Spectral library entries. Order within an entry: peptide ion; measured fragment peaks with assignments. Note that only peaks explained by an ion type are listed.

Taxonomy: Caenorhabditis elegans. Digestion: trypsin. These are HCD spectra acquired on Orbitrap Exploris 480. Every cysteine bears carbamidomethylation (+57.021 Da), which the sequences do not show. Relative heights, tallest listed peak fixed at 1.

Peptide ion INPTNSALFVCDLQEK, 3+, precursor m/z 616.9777
<peaks>
120.080 [1.000] imm F
129.101 [0.061] y1-H2O
133.043 [0.087] imm C(cam)
147.112 [0.101] y1
171.112 [0.053] PT-CO internal
199.106 [0.051] PT internal
211.107 [0.069] b2-NH3
228.133 [0.157] b2
276.063 [0.068] CD internal
276.155 [0.073] y2
295.138 [0.093] NPT-H2O internal
313.149 [0.062] NPT internal
375.132 [0.070] VCD internal
387.190 [0.064] y3-NH3
389.150 [0.070] CDL internal
400.185 [0.052] PTNS internal
404.213 [0.101] y3
471.219 [0.077] PTNSA internal
517.297 [0.141] y4
609.300 [0.057] b6-H2O
627.308 [0.079] b6
632.322 [0.119] y5
681.315 [0.126] b7-NH3
698.345 [0.186] b7
792.349 [0.674] y6
811.429 [0.137] b8
891.417 [0.374] y7
1038.495 [0.337] y8
1151.569 [0.074] y9
</peaks>
Match probability: 0.99

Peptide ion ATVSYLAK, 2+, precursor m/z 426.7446
<peaks>
129.101 [0.247] y1-H2O
130.086 [0.121] y1-NH3
136.075 [0.141] imm Y
145.097 [0.636] a2
147.112 [0.290] y1
155.081 [0.138] b2-H2O
173.092 [0.447] b2
201.122 [0.144] y2-NH3
218.148 [0.246] y2
254.148 [0.154] b3-H2O
331.235 [0.138] y3
364.186 [0.123] SYL internal
494.293 [0.220] y4
581.327 [1.000] y5
680.394 [0.952] y6
781.440 [0.205] y7
</peaks>
Match probability: 0.99

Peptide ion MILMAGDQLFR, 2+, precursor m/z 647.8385
<peaks>
120.080 [0.078] imm F
175.118 [0.130] y1
217.136 [1.000] a2
245.131 [0.542] b2
316.164 [0.045] LMA internal
358.213 [0.220] b3
563.328 [0.145] y4
735.371 [0.386] y6
806.413 [0.559] y7
937.447 [0.493] y8
1050.533 [0.562] y9
</peaks>
Match probability: 0.99